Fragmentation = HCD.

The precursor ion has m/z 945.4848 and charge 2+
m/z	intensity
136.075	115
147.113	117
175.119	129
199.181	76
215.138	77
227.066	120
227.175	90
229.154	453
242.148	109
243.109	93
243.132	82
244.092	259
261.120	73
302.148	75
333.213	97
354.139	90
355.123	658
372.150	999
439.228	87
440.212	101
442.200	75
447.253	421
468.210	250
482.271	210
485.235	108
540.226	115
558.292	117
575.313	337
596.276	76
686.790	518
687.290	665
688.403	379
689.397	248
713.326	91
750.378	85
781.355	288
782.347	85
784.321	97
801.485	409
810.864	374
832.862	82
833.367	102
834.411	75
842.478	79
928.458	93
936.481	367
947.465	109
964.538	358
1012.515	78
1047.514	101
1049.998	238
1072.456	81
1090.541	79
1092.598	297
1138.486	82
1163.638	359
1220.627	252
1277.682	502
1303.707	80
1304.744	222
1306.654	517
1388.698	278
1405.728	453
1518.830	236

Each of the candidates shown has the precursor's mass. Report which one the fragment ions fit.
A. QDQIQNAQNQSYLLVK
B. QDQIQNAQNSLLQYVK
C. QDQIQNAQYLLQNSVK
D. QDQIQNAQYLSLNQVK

Pick C, QDQIQNAQYLLQNSVK.

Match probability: 99%
Interpreted peaks:
mz,ion
136.075,imm. Y
147.113,y1
199.181,int LL-CO
227.066,b2-NH3
227.175,int LL
229.154,y2-NH3
242.148,int QI
243.109,int QN
244.092,b2
333.213,y3
354.139,b3-H2O
355.123,b3-NH3
372.150,b3
447.253,y4
468.210,b4-NH3
485.235,b4
558.292,y5-NH3
575.313,y5
688.403,y6
781.355,b7-NH3
801.485,y7
936.481,parent-H2O(2+)
964.538,y8
1072.456,b9-NH3
1092.598,y9
1163.638,y10
1277.682,y11
1388.698,y12-NH3
1405.728,y12
1518.830,y13